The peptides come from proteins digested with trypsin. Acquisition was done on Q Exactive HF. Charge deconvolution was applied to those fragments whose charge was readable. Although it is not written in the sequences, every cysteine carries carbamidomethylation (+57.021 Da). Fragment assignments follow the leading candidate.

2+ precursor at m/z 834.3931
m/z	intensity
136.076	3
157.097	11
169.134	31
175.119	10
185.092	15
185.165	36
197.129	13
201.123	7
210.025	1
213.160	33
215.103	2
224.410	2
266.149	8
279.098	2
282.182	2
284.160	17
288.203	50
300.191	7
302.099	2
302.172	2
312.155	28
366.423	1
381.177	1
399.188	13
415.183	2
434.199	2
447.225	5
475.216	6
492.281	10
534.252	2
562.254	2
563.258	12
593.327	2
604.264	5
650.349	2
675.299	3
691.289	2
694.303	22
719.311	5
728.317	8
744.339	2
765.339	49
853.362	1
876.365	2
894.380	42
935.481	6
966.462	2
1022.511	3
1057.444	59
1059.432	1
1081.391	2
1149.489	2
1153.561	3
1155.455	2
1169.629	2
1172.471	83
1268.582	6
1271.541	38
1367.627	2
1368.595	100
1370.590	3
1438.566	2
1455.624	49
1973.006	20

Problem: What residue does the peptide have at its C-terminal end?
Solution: It is arginine (R).

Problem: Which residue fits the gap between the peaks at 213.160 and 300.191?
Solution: Observed difference: 87.031. Matching residue: serine (S). Residue mass: 87.032.

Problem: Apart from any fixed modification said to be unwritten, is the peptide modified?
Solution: No, there is none to report.

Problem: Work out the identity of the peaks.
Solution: 136.08 [imm. Y] | 157.10 [internal SP-CO] | 169.13 [internal PV-CO] | 175.12 [y1] | 185.09 [internal SP] | 185.17 [a2] | 197.13 [internal PV] | 201.12 [internal LS] | 213.16 [b2] | 215.10 [internal VD] | 266.15 [internal SPV-H2O] | 279.10 [internal DY] | 282.18 [b3-H2O] | 284.16 [internal SPV] | 288.20 [y2] | 300.19 [b3] | 312.16 [internal PVD] | 399.19 [internal SPVD] | 475.22 [internal PVDY] | 563.26 [y4] | 593.33 [b6-H2O] | 604.26 [internal PVDYE] | 675.30 [internal PVDYEA] | 694.30 [y5] | 719.31 [y12-H2O(2+)] | 728.32 [y12(2+)] | 765.34 [y6] | 876.37 [y7-H2O] | 894.38 [y7] | 1057.44 [y8] | 1155.46 [y9-NH3] | 1172.47 [y9] | 1271.54 [y10] | 1368.60 [y11] | 1455.62 [y12]

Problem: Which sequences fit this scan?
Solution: VLSPVDYEAMCDLR (firm)

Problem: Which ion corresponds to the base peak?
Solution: mz=1368.595; ion=y11; description=the last 11 residues (PVDYEAMCDLR), charge 1+

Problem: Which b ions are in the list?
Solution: b2 and b3.